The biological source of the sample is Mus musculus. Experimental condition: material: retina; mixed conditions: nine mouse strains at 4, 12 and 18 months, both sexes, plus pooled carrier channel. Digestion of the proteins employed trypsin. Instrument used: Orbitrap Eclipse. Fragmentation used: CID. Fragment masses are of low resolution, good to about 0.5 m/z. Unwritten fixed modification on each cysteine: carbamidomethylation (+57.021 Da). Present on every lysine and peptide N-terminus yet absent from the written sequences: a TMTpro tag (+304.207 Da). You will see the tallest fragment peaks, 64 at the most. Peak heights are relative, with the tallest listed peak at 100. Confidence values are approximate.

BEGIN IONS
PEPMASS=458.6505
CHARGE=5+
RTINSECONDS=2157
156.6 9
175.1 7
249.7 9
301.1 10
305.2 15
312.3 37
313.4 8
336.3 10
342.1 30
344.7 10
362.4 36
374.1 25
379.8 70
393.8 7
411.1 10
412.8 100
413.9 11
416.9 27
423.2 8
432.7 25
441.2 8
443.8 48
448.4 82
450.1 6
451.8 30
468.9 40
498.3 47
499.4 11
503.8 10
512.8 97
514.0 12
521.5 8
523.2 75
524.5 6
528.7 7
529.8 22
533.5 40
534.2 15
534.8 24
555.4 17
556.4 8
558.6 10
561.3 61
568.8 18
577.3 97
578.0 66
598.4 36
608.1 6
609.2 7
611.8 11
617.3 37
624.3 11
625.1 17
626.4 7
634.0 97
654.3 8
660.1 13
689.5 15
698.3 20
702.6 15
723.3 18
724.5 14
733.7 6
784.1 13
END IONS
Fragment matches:
156.6 → y2^2
175.1 → y1
249.7 → y4^2
312.3 → y2
342.1 → y8^3
362.4 → y6^2
379.8 → y9^3
412.8 → b2^2
423.2 → y3-H2O
441.2 → y3
443.8 → y7^2
448.4 → b3^2
468.9 → b7^3
498.3 → y4
499.4 → y4 M+1
523.2 → b8^3
568.8 → y9^2
577.3 → b5^2
598.4 → b10^3
609.2 → y5-NH3
617.3 → b11^3
626.4 → y5
698.3 → y11^2
702.6 → b7^2
723.3 → y6
733.7 → y12^2
784.1 → b8^2
Candidates:
1. SKAEELHYPQGEHR (confidence 99%)
PTMs: only the fixed ones; Elemental formula: C88[13C]14H159N25[15N]4O30; Monoisotopic mass: 2288.2159 Da; Precursor error: +0.1 ppm; Explained intensity: 53%; Bond coverage: 11 of 13; Protein's organism: Mus musculus; Termini: one end was not made by the enzyme